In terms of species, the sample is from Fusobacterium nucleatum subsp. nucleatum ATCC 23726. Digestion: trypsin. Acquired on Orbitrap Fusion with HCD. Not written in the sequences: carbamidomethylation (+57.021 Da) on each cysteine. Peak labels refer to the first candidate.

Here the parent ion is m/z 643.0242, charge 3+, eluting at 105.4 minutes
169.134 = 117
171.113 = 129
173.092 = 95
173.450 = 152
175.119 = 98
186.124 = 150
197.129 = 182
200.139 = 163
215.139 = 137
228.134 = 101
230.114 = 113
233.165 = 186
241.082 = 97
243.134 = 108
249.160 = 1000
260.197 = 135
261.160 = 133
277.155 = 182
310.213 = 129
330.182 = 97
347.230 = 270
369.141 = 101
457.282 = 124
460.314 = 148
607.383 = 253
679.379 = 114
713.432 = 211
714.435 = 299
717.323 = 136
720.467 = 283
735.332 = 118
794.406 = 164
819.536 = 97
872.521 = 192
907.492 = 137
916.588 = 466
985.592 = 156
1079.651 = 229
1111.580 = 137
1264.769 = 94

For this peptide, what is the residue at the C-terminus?
Lysine, K.

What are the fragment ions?
260.197  y2
347.230  y3
460.314  y4
607.383  y5
720.467  y6
819.536  y7
916.588  y8
1079.651  y9
1264.769  y11
277.155  b2
249.160  a2
169.134  internal PV-CO
186.124  internal GK
197.129  internal PV
215.139  internal IE-CO
233.165  internal IF-CO
243.134  internal IE
261.160  internal IF
310.213  internal PVI
457.282  internal PVIF

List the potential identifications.
YIEEQGKYPVIFLSLK (99%)